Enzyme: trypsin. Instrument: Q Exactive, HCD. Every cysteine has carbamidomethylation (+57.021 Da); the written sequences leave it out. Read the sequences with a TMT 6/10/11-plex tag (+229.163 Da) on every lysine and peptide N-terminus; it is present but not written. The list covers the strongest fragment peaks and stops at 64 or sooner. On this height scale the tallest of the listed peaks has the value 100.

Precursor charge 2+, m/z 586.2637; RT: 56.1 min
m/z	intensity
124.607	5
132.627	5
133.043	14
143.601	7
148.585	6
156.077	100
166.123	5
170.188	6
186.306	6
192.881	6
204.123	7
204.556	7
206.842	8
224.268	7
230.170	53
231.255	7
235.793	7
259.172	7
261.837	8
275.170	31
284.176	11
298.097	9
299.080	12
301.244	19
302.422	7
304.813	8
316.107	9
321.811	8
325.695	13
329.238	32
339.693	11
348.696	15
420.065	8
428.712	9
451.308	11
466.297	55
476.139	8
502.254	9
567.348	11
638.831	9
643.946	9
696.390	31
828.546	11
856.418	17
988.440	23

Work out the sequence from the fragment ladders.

The precursor appears at m/z 586.2637 with charge 2+; its neutral mass is 1170.513 Da.

From a start of water plus a proton (19.018), the y ions read from the C-terminal end:
y1 156.077: +137.059 = H
y2 316.107: +160.030 = C(+57.02)
y3 476.139: +160.032 = C(+57.02)
MH+ - last y ion: 695.38 = residues not identified by this step

b ladder, read from the N-terminal end, beginning with a proton (1.007):
b1 329.238: +328.231 = V with the terminal +229.16
b2 466.297: +137.059 = H
b3 567.348: +101.051 = T
b4 696.390: +129.042 = E
b5 856.418: +160.028 = C(+57.02)
Spacing between the final b ion and MH+ minus water: 297.09 = a gap that could be C(+57.02) + H

The assignment is VHTECCH, and calculation gives its mass as 1170.511 Da.

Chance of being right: 99%
Fragment matches: 133.043 (imm(C(cam))); 156.077 (y1); 230.170 (tag ion); 298.097 (y2-H2O); 301.244 (a1); 316.107 (y2); 329.238 (b1); 339.693 (b4-H2O^2); 348.696 (b4^2); 428.712 (b5^2); 466.297 (b2); 476.139 (y3); 567.348 (b3); 696.390 (b4); 856.418 (b5)